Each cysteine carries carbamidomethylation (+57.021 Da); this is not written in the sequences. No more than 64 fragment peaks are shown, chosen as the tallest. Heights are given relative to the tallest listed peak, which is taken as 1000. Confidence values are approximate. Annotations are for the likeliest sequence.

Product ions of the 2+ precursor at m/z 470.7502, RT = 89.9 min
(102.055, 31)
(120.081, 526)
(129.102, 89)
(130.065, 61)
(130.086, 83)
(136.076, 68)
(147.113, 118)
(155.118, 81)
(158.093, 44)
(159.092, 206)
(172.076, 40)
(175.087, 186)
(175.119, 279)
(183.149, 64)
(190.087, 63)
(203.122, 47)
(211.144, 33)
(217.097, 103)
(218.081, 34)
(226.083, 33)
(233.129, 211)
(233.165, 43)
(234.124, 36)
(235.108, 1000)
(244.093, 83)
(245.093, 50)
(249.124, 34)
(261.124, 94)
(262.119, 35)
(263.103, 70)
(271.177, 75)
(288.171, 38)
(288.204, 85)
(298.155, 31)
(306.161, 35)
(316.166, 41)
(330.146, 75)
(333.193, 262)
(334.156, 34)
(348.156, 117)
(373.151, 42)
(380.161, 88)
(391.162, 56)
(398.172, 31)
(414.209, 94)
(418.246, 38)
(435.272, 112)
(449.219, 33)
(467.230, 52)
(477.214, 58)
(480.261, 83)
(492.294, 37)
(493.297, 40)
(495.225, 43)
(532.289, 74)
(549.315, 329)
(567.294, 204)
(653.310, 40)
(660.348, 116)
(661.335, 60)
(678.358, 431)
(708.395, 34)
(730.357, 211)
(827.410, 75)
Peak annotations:
Imm-F	120.081
y1-18	129.102
y1-17	130.086
Imm-Y	136.076
y1	147.113
Imm-W	159.092
a2	183.149
b2	211.144
y2-17	316.166
PYS-18 internal	330.146
y2	333.193
PYS internal	348.156
YSF-18 internal	380.161
YSF internal	398.172
y6^2+	414.209
y3	480.261
PYSF internal	495.225
y4	567.294
y5	730.357
y6	827.410
Sequence: LPYSFWK (0.99)
Modifications: none; Theoretical neutral mass: 939.4854 Da; From protein: YARHG domain-containing protein (HMPREF0397_1238, D5RDF3); Position in protein: 213-219

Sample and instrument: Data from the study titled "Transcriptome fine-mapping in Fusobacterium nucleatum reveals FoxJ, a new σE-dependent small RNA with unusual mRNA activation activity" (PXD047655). Sample: Fusobacterium nucleatum subsp. nucleatum ATCC 23726. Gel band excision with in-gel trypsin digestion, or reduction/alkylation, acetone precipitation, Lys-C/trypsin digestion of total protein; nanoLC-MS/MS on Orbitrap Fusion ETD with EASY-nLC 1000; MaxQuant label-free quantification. Sample conditions: strain: ATCC 23726; material: cells; genome: NZ_CP028109.1. The protease used was trypsin. Instrument used: Orbitrap Fusion. Fragmentation used: HCD.